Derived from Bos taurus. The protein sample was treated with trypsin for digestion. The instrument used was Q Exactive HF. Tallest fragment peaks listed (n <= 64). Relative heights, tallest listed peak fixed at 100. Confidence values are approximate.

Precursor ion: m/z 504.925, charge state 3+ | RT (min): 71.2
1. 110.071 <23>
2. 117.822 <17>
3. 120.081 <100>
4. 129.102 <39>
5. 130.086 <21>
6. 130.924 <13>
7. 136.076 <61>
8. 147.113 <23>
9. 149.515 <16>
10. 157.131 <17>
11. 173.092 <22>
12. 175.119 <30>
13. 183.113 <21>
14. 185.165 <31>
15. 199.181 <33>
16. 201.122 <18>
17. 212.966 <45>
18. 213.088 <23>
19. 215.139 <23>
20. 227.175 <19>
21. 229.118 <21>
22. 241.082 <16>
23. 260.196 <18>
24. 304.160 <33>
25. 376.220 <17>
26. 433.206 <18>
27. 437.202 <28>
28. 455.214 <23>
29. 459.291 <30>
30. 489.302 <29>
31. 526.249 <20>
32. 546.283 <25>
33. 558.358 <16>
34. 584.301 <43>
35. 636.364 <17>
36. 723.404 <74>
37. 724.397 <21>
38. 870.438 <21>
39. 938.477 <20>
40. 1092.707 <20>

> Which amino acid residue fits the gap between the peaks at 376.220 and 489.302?
Observed difference: 113.082. Matching residue: leucine or isoleucine (L/I). Residue mass: 113.084.

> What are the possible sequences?
- EELTAVM[Oxidation]SFLTQK, 99%

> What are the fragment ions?
y1	147.113
y3	376.220
y4	489.302
y5	636.364
y6	723.404
y7	870.438
y1-H2O	129.102
y1-NH3	130.086
b2-H2O	241.082
b4-H2O	455.214
b5-H2O	526.249
immonium F	120.081

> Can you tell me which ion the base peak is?
m/z 120.081 is immonium F: the immonium ion of phenylalanine.

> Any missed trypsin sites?
Missed cleavages: none.